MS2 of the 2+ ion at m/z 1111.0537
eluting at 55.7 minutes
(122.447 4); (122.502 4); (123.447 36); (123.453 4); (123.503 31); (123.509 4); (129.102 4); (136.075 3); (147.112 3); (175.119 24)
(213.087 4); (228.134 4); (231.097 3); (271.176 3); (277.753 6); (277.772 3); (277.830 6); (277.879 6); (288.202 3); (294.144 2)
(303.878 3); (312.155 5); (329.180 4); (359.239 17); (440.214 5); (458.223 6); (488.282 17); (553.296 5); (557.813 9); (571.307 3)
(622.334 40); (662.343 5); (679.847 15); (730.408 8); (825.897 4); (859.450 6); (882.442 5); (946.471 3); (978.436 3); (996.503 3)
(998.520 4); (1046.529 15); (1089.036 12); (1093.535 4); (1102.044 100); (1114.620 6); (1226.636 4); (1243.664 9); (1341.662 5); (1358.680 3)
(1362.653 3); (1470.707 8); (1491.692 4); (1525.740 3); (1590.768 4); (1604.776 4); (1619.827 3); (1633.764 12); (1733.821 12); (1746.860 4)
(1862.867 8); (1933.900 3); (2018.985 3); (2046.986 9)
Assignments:
- 175.119: y(1)
- 288.202: y(2)
- 359.239: y(3)
- 488.282: y(4)
- 730.408: y(6)
- 859.450: y(7)
- 1114.620: y(9)
- 557.813: y(9)²⁺
- 1243.664: y(10)
- 622.334: y(10)²⁺
- 1358.680: y(11)
- 679.847: y(11)²⁺
- 825.897: y(13)²⁺
- 882.442: y(14)²⁺
- 946.471: y(15)²⁺
- 1046.529: y(17)²⁺
- 231.097: b(2)
- 458.223: b(4)
- 571.307: b(5)
- 978.436: b(8)
- 1362.653: b(11)
- 1491.692: b(12)
- 1604.776: b(13)
- 1733.821: b(14)
- 1862.867: b(15)
- 1933.900: b(16)
- 2046.986: b(17)
- 271.176: y(2)-NH3
- 998.520: y(8)-NH3
- 1226.636: y(10)-NH3
- 1341.662: y(11)-NH3
- 1470.707: y(12)-NH3
- 1633.764: y(13)-NH3
- 1746.860: y(14)-NH3
- 213.087: b(2)-H2O
- 312.155: b(3)-H2O
- 440.214: b(4)-H2O
- 553.296: b(5)-H2O
- 2018.985: a(17)
- 1102.044: prec-H2O²⁺
- 228.134: internal-VQ
- 329.180: internal-TVQ
- 136.075: imm Y
Possible sequences:
1. ETVQLYEDEVRELEEALR (prob. 99%)
Modifications: none
Matched intensity: 73%
Cleavages seen: 15 of 17
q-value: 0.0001
Stretches of unproven order: Y6-E7, V10-R11

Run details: In terms of species, the sample is from Homo sapiens. Experimental condition: material: right atrium biopsy; clinical group: mitral valve regurgitation; fraction: 12. Digested with trypsin. MS instrument: Q Exactive | fragmentation: HCD.